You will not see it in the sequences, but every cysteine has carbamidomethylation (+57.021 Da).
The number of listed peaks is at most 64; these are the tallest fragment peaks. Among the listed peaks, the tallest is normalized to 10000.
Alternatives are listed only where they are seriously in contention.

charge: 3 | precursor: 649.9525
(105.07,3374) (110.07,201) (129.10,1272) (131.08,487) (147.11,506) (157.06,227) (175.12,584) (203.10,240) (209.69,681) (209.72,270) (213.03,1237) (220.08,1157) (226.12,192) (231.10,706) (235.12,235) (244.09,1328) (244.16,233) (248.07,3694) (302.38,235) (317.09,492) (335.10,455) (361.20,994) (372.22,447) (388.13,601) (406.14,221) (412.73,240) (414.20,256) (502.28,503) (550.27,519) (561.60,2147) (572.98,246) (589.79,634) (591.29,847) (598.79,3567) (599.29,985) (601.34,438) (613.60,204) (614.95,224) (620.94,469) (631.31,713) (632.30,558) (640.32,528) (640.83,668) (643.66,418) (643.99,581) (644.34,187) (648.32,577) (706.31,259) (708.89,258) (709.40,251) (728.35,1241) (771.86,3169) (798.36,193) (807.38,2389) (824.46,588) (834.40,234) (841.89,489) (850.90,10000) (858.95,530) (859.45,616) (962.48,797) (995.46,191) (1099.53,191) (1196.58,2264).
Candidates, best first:
1. SCSASCVPHGAKDTEWR (0.99)
Theoretical neutral mass: 1946.8363 Da; From protein: Tyrosine-protein kinase ABL1 (ABL1, P00519); Location: 716-732; Species: Homo sapiens; Measured neutral mass: 1946.836 Da
Interpreted peaks: 850.90 -> y15^2, 248.07 -> b2, 598.79 -> y10^2, 771.86 -> y13^2, 807.38 -> y14^2, 1196.58 -> y10, 728.35 -> y12^2, 220.08 -> a2, 361.20 -> y2, 591.29 -> y4, 962.48 -> y8, 231.10 -> internal TE, 589.79 -> y10-H2O^2, 388.13 -> b4-H2O, 175.12 -> y1, 648.32 -> y11^2, 550.27 -> y9^2, 317.09 -> b3-H2O, 841.89 -> y15-H2O^2, 620.94 -> y16^3, 335.10 -> b3, 706.31 -> y5, 203.10 -> internal TE-CO, 235.12 -> internal PH, 406.14 -> b4, 110.07 -> immonium H, 1099.53 -> y9

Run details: The sample material stems from Homo sapiens. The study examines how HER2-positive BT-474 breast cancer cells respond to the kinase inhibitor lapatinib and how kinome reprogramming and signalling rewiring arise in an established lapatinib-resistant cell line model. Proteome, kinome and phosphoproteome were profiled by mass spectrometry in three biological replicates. Digest: trypsin. Peptides were fragmented with HCD.